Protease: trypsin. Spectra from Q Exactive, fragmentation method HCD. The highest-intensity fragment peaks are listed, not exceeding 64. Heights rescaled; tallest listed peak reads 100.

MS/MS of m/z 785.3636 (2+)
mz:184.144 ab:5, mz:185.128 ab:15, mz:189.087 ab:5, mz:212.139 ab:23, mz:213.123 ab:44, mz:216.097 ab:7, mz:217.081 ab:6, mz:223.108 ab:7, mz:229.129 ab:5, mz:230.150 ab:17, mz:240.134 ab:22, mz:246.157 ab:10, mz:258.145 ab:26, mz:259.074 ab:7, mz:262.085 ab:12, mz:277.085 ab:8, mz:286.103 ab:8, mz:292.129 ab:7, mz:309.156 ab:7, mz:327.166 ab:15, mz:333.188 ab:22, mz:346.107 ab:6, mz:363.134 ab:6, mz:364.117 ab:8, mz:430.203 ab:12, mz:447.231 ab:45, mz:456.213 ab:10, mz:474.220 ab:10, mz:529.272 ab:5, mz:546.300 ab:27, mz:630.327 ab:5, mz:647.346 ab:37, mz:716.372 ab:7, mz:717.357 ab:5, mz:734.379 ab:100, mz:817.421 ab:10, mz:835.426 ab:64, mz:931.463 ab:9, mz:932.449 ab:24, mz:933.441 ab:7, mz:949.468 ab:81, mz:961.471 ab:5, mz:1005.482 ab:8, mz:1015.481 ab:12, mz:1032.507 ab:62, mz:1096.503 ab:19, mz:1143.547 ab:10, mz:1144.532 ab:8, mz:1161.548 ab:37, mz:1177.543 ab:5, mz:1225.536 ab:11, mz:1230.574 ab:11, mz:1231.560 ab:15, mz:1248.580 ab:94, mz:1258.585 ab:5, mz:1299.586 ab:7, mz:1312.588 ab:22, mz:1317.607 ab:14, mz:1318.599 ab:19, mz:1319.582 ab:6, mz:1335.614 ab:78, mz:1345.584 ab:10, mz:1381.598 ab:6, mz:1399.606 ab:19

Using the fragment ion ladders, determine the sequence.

Precursor (2+) at m/z 785.3636: neutral mass 1568.713 Da.

From a start of water plus a proton (19.018), the y ions read from the C-terminal end:
y2 246.157: +227.139 = a gap that may be A + R, or L/I + N, or Q + V (this step gives no order)
y3 333.188: +87.031 = S
y4 447.231: +114.043 = N
y5 546.300: +99.069 = V
y6 647.346: +101.046 = T
y7 734.379: +87.033 = S
y8 835.426: +101.047 = T
y9 949.468: +114.042 = N
y10 1096.503: +147.035 = M(+15.99)
y12 1312.588: +216.085 = a gap that may be D + T, or E + S (this step gives no order)
y13 1399.606: +87.018 = S
MH+ minus the last y ion: 170.11 = L/I with the terminal +57.02

b ions read from the N-terminal end; the starting point is a proton (1.007):
b2 258.145: +257.138 = a gap that may be E + K, or R + T (this step gives no order)
b4 474.220: +216.075 = a gap that may be D + T, or E + S (this step gives no order)

Sequence with mass gaps: (+57.02)-LS[216.075 Da]M(+15.99)NTSTVNS[227.139 Da]. L = Leu or Ile.

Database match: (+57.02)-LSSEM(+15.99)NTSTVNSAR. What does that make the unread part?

- SE: calculated 216.075, observed 216.075
- AR: calculated 227.138, observed 227.139
Peptide mass: 1568.710 Da (calculated).

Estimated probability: 85%
Explained peaks:
ion	m/z
y7	734.379
y12-CH4SO	1248.580
y9	949.468
y13-CH4SO	1335.614
y8	835.426
y10-CH4SO	1032.507
y4	447.231
y11-CH4SO	1161.548
y6	647.346
y5	546.300
b2	258.145
y9-NH3	932.449
y3	333.188
y12	1312.588
b2-H2O	240.134
y10	1096.503
y13	1399.606
a2	230.150
b3-H2O	327.166
y4-NH3	430.203
int(M(+15.99)N)	262.085
b4	474.220
y2	246.157
y8-H2O	817.421
b4-H2O	456.213
y9-H2O	931.463
int(EM(+15.99))	277.085
int(SEM(+15.99))	364.117
int(NT)	216.097
y7-H2O	716.372
int(EM(+15.99)-H2O)	259.074
int(SEM(+15.99)-H2O)	346.107
y13-H2O	1381.598
int(M(+15.99)NT)	363.134
int(SE)	217.081
y7-NH3	717.357
y5-NH3	529.272
y2-NH3	229.129
int(TS)	189.087